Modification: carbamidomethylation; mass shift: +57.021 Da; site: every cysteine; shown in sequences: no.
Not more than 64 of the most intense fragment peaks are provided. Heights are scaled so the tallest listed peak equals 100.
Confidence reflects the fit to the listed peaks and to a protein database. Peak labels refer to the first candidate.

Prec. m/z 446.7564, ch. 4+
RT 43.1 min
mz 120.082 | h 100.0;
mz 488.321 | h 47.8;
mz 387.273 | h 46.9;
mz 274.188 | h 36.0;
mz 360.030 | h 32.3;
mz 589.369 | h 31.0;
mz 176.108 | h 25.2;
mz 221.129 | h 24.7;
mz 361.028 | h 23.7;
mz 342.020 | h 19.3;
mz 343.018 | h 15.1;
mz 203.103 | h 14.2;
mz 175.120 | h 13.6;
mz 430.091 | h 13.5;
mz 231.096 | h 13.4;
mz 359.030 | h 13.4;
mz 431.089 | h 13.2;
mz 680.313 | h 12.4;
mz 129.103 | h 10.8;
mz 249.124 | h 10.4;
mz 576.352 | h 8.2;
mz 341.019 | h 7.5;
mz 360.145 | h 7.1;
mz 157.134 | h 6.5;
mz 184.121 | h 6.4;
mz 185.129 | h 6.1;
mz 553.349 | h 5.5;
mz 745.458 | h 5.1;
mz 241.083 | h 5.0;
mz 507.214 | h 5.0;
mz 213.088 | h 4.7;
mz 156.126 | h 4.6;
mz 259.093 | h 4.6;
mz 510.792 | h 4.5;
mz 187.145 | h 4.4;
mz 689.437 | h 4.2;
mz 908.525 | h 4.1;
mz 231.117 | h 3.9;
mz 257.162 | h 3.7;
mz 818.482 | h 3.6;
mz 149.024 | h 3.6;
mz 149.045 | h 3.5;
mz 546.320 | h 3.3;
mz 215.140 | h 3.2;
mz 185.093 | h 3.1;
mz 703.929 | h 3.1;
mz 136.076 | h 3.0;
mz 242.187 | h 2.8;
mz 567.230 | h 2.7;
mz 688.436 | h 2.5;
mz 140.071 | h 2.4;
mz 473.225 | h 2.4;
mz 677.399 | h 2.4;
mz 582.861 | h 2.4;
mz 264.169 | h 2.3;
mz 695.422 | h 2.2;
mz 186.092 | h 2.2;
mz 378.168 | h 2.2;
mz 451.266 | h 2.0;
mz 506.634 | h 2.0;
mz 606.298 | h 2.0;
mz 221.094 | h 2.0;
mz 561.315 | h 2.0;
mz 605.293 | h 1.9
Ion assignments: immonium F 120.082 | immonium Y 136.076 | y1 175.120 | int(TT-H2O) 185.093 | int(TL-CO) 187.145 | int(TT) 203.103 | int(TL) 215.140 | int(YG) 221.094 | a2 221.129 | b2-H2O 231.117 | int(EE-H2O) 241.083 | int(LK) 242.187 | b2 249.124 | y2-NH3 257.162 | int(EE) 259.093 | y2 274.188 | int(TEE) 360.145 | b3 378.168 | y3 387.273 | int(TEEL) 473.225 | y4 488.321 | b4 507.214 | y14+++ 546.320 | y10++ 582.861 | y5 589.369 | y6 688.436 | y12++ 703.929 | y7 745.458 | y8 908.525
Candidates:
1. FTEELKKYGVTTLVR [high, 99%]
Modifications: none; Share of listed intensity explained: 58%; Backbone bonds with an ion: 13 of 14; From protein: Protein tyrosine phosphatase type IVA 2 (PTP4A2, Q12974); Position in protein: 30-44; Taxon: Homo sapiens

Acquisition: Organism(s): Homo sapiens. Cleavage enzyme: trypsin. Fragmentation = HCD.